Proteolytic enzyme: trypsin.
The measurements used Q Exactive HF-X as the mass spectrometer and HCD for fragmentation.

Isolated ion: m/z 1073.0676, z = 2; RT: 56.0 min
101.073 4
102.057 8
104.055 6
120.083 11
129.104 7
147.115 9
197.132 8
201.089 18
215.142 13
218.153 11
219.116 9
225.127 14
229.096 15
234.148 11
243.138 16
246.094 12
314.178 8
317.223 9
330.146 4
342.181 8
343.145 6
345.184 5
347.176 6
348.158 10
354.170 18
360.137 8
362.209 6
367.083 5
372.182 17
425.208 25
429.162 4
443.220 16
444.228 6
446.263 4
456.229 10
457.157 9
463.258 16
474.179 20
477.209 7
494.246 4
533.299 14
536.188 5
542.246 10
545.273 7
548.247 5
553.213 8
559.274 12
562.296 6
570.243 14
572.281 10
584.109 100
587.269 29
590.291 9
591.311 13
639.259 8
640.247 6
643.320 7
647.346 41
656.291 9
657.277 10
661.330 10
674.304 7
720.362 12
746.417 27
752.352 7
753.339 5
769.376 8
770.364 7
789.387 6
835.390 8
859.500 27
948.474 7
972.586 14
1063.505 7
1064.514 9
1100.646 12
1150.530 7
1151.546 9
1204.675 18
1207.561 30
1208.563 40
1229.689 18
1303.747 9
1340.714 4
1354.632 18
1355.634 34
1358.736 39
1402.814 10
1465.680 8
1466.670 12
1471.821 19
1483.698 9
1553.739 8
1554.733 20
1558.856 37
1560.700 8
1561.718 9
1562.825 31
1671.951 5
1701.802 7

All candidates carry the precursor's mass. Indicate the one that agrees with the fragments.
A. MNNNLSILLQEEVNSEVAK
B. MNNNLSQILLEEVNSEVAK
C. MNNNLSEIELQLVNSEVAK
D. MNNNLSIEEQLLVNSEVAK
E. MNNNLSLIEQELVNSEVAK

D, sequence MNNNLSIEEQLLVNSEVAK.

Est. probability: 99%
Ion assignments: 101.073 = immonium Q, 102.057 = immonium E, 104.055 = immonium M, 129.104 = y1-18, 147.115 = y1, 218.153 = y2, 246.094 = b2, 317.223 = y3, 342.181 = int NNL, 360.137 = b3, 446.263 = y4, 456.229 = int NNNL, 457.157 = b4-17, 474.179 = b4, 533.299 = y5, 559.274 = a5, 570.243 = b5-17, 587.269 = b5, 647.346 = y6, 656.291 = b6-18, 657.277 = b6-17, 674.304 = b6, 746.417 = y7, 769.376 = b7-18, 770.364 = b7-17, 859.500 = y8, 972.586 = y9, 1100.646 = y10, 1229.689 = y11, 1340.714 = y12-18, 1358.736 = y12, 1471.821 = y13, 1558.856 = y14, 1671.951 = y15
Apparently also in the isolation window: ELEAFAQFGSDLDEQTQSK (2+), giving 234.148 = y2, 243.138 = b2, 362.209 = y3, 372.182 = b3, 443.220 = b4, 463.258 = y4, 590.291 = b5, 661.330 = b6, 720.362 = y6, 789.387 = b7, 835.390 = y7, 948.474 = y8, 1063.505 = y9, 1207.561 = y11, 1354.632 = y12, 1553.739 = y14